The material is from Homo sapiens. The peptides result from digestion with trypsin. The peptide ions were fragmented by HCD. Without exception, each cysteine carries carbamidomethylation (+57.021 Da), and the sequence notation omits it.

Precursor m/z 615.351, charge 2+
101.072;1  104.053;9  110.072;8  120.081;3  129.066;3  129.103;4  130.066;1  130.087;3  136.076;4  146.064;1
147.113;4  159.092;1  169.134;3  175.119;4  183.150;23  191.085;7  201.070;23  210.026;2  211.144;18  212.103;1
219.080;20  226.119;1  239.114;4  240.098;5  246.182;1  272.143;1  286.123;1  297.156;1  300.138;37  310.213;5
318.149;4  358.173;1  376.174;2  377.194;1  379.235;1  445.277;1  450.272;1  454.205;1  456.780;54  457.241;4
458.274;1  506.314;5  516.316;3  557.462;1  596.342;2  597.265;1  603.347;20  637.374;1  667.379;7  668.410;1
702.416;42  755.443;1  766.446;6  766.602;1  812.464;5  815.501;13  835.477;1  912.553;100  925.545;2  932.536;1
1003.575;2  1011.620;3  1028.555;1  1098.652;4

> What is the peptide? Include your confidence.
MSVPIVSAQAVK
ID confidence: very strong

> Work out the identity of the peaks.
imm(Q) (101.072); imm(M) (104.053); y1-H2O (129.103); y1-NH3 (130.087); y1 (147.113); PI-CO internal (183.150); a2 (191.085); b2-H2O (201.070); PI internal (211.144); b2 (219.080); y2 (246.182); b3-H2O (300.138); VPI internal (310.213); b3 (318.149); SAQA internal (358.173); y4 (445.277); y9++ (456.780); y10++ (506.314); y5 (516.316); PIVSAQ internal (596.342); y6 (603.347); y7 (702.416); y8 (815.501); y9 (912.553); y10 (1011.620); y11 (1098.652)

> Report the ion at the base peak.
m/z 912.553 is identified as y9, representing the last 9 residues (PIVSAQAVK), charge 1+.

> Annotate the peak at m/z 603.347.
Ion y6 is the peak at m/z 603.347: the last 6 residues (SAQAVK), charge 1+.

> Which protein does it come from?
Protein lin-54 homolog (LIN54, Q6MZP7), residues 402 to 413.